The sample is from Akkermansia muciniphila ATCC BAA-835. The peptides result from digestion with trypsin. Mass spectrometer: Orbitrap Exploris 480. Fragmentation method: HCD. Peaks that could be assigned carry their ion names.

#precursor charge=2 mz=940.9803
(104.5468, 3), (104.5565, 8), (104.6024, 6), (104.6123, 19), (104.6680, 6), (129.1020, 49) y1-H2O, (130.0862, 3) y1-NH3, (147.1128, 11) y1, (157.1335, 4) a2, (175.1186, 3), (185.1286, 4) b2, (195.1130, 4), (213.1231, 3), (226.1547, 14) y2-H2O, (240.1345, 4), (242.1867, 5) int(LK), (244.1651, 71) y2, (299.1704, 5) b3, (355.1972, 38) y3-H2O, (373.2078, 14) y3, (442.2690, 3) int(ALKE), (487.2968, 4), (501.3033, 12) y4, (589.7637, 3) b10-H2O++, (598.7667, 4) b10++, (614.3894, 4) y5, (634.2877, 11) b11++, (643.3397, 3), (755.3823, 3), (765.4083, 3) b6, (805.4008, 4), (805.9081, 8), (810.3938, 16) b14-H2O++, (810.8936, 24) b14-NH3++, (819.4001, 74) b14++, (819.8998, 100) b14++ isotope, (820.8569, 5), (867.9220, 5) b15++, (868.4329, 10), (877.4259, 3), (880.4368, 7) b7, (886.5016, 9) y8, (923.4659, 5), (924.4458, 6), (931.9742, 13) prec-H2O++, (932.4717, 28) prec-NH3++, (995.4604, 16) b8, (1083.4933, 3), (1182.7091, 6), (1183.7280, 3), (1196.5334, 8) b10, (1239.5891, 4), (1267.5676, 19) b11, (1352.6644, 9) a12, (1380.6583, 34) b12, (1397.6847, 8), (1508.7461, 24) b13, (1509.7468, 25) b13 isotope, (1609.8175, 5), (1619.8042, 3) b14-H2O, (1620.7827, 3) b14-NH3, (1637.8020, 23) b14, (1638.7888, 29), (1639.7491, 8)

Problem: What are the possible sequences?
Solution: ALNFYRDDSNALKEPK (99%)